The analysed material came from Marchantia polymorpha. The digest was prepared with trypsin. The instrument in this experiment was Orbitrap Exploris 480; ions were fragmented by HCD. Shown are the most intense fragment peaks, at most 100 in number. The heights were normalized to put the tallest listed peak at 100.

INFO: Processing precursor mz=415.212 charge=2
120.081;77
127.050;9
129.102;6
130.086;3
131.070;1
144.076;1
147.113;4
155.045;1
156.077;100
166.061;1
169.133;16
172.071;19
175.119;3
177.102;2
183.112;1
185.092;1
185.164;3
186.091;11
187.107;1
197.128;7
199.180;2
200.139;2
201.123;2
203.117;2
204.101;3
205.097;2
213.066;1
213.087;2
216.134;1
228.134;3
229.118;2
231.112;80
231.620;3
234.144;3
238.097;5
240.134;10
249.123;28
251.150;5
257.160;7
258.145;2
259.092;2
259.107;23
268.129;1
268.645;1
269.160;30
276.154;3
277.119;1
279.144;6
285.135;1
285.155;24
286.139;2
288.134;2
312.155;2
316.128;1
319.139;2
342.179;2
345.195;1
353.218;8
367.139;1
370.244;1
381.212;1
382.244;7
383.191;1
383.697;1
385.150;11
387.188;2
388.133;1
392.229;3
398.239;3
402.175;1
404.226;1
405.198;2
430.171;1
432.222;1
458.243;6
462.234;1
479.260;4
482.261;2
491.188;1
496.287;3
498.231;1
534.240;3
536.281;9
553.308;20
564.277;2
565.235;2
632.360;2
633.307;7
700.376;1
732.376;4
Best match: EFGNIIH 99%
Mods: none
Calculated monoisotopic mass: 828.4130 Da
Cleavages seen: 6 of 6
Neutral mass: 828.409 Da
Annotation: 120.081 -> imm(F) | 144.076 -> int GN-CO | 156.077 -> y1 | 172.071 -> int GN | 177.102 -> int FG-CO | 200.139 -> int NI-CO | 205.097 -> int FG | 228.134 -> int NI | 240.134 -> y4-NH3^2 | 249.123 -> a2 | 251.150 -> y2-H2O | 259.107 -> b2-H2O | 268.645 -> y5-NH3^2 | 269.160 -> y2 | 277.119 -> b2 | 285.155 -> int GNI | 316.128 -> b3-H2O | 319.139 -> int FGN | 342.179 -> y6-NH3^2 | 382.244 -> y3 | 398.239 -> int GNII | 430.171 -> b4-H2O | 432.222 -> int FGNI | 479.260 -> y4-NH3 | 496.287 -> y4 | 536.281 -> y5-NH3 | 553.308 -> y5 | 700.376 -> y6